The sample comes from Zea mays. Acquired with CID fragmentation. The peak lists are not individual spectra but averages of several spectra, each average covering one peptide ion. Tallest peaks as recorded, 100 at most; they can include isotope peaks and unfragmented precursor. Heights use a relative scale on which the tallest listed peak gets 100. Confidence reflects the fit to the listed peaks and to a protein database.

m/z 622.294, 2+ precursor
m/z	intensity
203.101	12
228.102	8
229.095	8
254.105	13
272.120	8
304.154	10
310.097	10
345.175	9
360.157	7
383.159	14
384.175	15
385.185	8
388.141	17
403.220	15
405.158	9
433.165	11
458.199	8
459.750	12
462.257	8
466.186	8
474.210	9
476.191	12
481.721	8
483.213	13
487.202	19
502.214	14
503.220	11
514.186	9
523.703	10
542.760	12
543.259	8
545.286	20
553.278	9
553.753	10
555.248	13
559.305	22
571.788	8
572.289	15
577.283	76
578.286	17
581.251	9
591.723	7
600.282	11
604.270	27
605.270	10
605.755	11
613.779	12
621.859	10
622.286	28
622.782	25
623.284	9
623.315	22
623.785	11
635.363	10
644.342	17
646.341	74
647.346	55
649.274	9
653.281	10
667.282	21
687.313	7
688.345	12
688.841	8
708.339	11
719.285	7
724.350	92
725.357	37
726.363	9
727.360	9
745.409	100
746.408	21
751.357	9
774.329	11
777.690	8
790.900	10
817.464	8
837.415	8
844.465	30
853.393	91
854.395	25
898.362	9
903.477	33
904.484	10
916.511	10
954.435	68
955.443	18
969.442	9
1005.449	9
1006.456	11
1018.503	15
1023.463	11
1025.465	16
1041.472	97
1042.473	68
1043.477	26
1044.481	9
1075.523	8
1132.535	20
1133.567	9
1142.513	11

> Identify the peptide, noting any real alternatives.
1) TTSTEFSSVER - confident

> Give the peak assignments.
1041.472: y9+ | 724.350: y6+ | 853.393: y7+ | 577.283: y5+ | 954.435: y8+ | 1042.473: y9+ isotope | 725.357: y6+ isotope | 622.286: p++ | 1043.477: y9+ 2nd isotope | 622.782: p++ isotope | 854.395: y7+ isotope | 667.282: b6+ | 955.443: y8+ isotope | 578.286: y5+ isotope | 403.220: y3+ | 502.214: b5-H2O+ | 613.779: p-NH3++ | 203.101: b2+ | 1142.513: y10+ | 1023.463: y9-H2O+ | 623.785: p++ 3rd isotope | 304.154: y2+ | 1044.481: y9+ 3rd isotope | 649.274: b6-H2O+ | 623.284: p++ 2nd isotope | 726.363: y6+ 2nd isotope | 272.120: b3-H2O+